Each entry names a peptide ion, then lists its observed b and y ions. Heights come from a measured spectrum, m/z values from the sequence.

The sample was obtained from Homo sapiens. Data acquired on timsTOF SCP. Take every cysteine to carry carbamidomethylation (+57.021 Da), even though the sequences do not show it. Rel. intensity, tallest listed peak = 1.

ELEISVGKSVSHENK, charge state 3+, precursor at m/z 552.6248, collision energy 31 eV
372.177,0.422 = b3
390.198,0.220 = y3
485.261,0.358 = b4
493.257,0.293 = y9^2
521.793,0.427 = b10^2
527.257,0.366 = y4
572.293,0.621 = b5
614.289,0.427 = y5
633.838,0.362 = b12^2
642.849,0.521 = y12^2
671.361,0.336 = b6
698.359,0.267 = b13^2
707.370,1.000 = y13^2
713.358,0.271 = y6
755.381,0.254 = b14^2
763.912,0.349 = y14^2
800.390,0.418 = y7
856.477,0.159 = b8
943.509,0.366 = b9

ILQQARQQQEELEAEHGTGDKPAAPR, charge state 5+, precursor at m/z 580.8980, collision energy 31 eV
256.153,1.000 = y5^2
320.200,0.956 = y6^2
355.234,0.394 = b3
414.246,0.708 = y4
456.749,0.883 = y9^2
485.259,0.737 = y10^2
511.299,0.898 = y5
553.789,0.913 = y11^2
612.328,0.350 = b10^2
618.310,0.730 = y12^2
639.394,0.723 = y6
653.829,0.453 = y13^2
718.350,0.664 = y14^2
754.421,0.270 = y7
774.892,0.219 = y15^2
797.913,0.825 = b13^2
811.442,0.314 = y8
839.413,0.941 = y16^2
966.548,0.387 = b8
967.964,0.474 = y18^2
969.511,0.562 = y10

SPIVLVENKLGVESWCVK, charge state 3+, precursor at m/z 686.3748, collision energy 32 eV
298.176,0.712 = b3
539.273,0.729 = y9^2
660.342,0.992 = y11^2
852.483,1.000 = b8
880.474,0.525 = y15^2
937.016,0.813 = y16^2

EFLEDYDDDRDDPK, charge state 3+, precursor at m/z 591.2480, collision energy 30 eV
244.166,1.000 = y2
277.118,0.352 = b2
390.202,0.257 = b3
488.204,0.533 = y8^2
519.245,0.344 = b4
627.249,0.446 = y10^2
630.321,0.196 = y5
691.771,0.362 = y11^2
745.348,0.323 = y6
748.313,0.841 = y12^2
821.847,0.352 = y13^2
975.401,0.040 = y8

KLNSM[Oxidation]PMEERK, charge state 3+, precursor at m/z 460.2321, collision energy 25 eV
395.200,0.863 = y6^2
443.261,0.577 = b4
561.299,0.685 = y4
569.255,0.762 = y9^2
590.297,1.000 = b5
692.340,0.524 = y5
789.392,0.440 = y6